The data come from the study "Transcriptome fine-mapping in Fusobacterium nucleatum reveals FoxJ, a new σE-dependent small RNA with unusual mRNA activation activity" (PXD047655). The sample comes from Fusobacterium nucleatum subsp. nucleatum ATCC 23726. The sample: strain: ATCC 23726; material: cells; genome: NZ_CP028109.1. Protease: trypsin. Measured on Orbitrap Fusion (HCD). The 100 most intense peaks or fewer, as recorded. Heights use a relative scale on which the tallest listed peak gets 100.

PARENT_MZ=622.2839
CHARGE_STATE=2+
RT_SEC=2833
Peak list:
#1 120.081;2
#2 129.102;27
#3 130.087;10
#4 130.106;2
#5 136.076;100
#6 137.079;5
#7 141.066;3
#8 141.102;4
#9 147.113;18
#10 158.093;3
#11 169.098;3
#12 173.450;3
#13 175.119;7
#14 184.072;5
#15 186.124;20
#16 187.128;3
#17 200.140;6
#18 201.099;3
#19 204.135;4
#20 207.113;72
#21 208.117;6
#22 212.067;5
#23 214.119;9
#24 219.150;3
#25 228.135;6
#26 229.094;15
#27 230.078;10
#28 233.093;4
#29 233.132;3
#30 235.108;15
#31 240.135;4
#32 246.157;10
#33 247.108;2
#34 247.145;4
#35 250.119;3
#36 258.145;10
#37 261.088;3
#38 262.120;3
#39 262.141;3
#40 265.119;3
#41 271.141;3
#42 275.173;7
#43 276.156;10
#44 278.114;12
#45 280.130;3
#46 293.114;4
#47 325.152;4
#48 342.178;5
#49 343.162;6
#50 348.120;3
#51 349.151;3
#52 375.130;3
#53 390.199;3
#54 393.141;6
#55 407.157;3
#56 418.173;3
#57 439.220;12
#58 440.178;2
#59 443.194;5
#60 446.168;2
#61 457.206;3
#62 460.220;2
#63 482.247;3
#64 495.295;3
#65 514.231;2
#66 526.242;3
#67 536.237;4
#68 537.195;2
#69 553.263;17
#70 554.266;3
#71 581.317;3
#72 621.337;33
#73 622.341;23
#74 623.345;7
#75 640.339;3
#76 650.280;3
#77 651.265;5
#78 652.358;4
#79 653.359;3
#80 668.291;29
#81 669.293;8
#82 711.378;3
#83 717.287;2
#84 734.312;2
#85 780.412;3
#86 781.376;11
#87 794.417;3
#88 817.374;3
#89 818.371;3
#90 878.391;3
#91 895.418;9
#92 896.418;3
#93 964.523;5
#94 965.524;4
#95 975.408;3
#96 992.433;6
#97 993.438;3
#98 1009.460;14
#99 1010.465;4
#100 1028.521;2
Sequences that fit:
  AYNNIDNYEK: 99%
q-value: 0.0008 | From protein: Tetratricopeptide repeat protein (HMPREF0397_1350, D5RDR5) | Species: Fusobacterium nucleatum | Neutral mass: 1242.553 Da | Residues the ladder does not order: A1-Y2
What each peak is:
129.102  y1-H2O
130.087  y1-NH3
130.106  y1-H2O isotope
136.076  imm. Y
137.079  imm. Y isotope
147.113  y1
200.140  int(NI-CO)
201.099  int(NN-CO)
207.113  a2
208.117  a2 isotope
228.135  int(NI)
229.094  int(NN)
230.078  int(DN)
235.108  b2
250.119  int(YN-CO)
258.145  y2-H2O
265.119  int(YE-CO)
276.156  y2
278.114  int(YN)
293.114  int(YE)
342.178  int(NNI)
343.162  int(NID)
349.151  b3
393.141  int(DNY)
407.157  int(NYE)
439.220  y3
446.168  b4-NH3
457.206  int(NNID)
536.237  y4-NH3
553.263  y4
554.266  y4 isotope
650.280  y5-H2O
651.265  y5-NH3
668.291  y5
669.293  y5 isotope
781.376  y6
878.391  y7-NH3
895.418  y7
896.418  y7 isotope
992.433  y8-NH3
993.438  y8-NH3 isotope
1009.460  y8
1010.465  y8 isotope